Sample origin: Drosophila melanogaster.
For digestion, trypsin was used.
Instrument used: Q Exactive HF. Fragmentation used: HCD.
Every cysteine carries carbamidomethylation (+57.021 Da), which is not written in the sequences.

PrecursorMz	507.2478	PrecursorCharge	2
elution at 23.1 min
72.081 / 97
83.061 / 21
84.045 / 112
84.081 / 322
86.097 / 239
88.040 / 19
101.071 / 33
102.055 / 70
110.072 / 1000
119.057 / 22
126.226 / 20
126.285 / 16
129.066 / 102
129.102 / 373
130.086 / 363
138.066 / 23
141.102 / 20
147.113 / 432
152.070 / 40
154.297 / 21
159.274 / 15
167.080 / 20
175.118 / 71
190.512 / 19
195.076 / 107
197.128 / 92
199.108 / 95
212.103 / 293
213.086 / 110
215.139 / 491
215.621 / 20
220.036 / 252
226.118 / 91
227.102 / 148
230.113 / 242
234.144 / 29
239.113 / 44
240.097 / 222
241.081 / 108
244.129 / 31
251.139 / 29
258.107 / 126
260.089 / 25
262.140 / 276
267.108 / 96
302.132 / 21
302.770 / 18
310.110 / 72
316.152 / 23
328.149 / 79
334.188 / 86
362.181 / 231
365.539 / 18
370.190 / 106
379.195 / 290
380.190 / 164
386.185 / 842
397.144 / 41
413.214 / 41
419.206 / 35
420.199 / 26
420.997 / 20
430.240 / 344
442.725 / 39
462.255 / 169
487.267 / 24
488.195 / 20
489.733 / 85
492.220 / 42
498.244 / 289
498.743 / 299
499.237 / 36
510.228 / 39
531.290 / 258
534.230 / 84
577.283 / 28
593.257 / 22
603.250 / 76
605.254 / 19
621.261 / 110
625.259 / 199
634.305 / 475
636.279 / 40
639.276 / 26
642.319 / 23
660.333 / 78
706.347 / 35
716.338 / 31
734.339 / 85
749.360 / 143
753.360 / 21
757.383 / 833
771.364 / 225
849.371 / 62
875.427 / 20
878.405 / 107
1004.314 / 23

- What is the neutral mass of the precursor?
  1012.481 Da. Working: subtract the proton mass 1.00728 from the m/z, then multiply by 2.

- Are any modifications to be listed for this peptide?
  Nope.

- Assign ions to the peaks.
  y1 (147.113), y2 (262.140), y4 (462.255), y5 (577.283), y6 (634.305), y7 (771.364), y7++ (386.185), y8++ (442.725), b3 (380.190), b6 (639.276), y1-H2O (129.102), y1-NH3 (130.086), y2-H2O (244.129), y7-H2O (753.360), b3-H2O (362.181), b4-H2O (419.206), b5-H2O (534.230), b6-H2O (621.261), b8-H2O (849.371), a1 (102.055), a2 (215.139), precursor-H2O++ (498.244), internal GDS (260.089), internal DSL (316.152), internal HGDS (397.144), imm(E-H2O) (84.045), imm(K-NH3) (84.081), imm(L/I) (86.097), imm(D) (88.040), imm(H) (110.072), precursor-H2O++ iso1 (498.743)

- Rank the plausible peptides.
  #1 EIHGDSLDK, confident
Probably mixed in: QEPETPGTR/2 at m/z 507.75, with y1 (175.118), b2 (258.107), y4 (430.240), y5 (531.290), y6 (660.333), y7 (757.383)